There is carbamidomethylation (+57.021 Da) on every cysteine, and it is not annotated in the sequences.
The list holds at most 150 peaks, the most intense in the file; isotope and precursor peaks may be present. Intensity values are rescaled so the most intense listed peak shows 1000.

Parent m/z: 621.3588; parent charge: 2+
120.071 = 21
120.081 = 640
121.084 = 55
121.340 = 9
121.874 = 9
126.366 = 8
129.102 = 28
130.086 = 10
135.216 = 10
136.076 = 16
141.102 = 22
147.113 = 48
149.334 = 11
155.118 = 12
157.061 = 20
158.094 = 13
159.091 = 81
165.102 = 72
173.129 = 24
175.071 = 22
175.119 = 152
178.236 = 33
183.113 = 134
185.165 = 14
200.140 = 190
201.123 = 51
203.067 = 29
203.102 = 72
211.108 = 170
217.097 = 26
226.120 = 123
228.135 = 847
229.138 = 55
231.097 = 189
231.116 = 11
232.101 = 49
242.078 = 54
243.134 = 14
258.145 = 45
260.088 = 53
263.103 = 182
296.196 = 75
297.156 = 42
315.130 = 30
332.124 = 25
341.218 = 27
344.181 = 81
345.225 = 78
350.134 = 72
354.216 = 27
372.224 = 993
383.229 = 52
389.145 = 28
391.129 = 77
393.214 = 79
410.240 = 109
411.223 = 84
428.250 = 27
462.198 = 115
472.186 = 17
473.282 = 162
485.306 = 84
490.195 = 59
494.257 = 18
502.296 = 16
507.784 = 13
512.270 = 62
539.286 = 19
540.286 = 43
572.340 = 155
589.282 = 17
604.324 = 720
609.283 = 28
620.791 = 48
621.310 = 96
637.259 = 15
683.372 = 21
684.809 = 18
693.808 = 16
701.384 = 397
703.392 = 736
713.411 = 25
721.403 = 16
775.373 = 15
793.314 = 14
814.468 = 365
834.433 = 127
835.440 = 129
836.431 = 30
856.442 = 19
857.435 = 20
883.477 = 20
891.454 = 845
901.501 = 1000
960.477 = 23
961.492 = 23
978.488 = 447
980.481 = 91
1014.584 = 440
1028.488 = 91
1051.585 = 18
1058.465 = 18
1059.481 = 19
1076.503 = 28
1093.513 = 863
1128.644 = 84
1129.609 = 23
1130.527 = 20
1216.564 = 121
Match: LNISIESLPQK, probability 99%
Formula: C55H96N14O18
Matched intensity: 38%
Measured neutral mass: 1240.703 Da
Residues whose order the peaks leave open: L1-N2, P9-Q10
Matched peaks: y1-H2O (129.10); y1-NH3 (130.09); y1 (147.11); a2 (200.14); b2-NH3 (211.11); b2 (228.14); b2 M+1 (229.14); y2-NH3 (258.15); b3 (341.22); y3-H2O (354.22); y3 (372.22); b4-H2O (410.24); b4-NH3 (411.22); b4 (428.25); y4 (485.31); y5 (572.34); y6-H2O (683.37); y6 (701.38); y7 (814.47); y8 (901.50); y9 (1014.58)

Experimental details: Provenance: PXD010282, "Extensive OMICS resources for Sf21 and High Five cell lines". Species in the dataset: Spodoptera frugiperda and Trichoplusia ni. Sample details: strain: High Five; material: cells; extract: tryptic peptides, high pH reversed-phase prefractionated; method: MaxQuant Andromeda peak list, HCD FTMS. Enzyme used for proteolysis: trypsin. Fragment peaks have been charge-reduced to 1+ wherever their charge could be determined.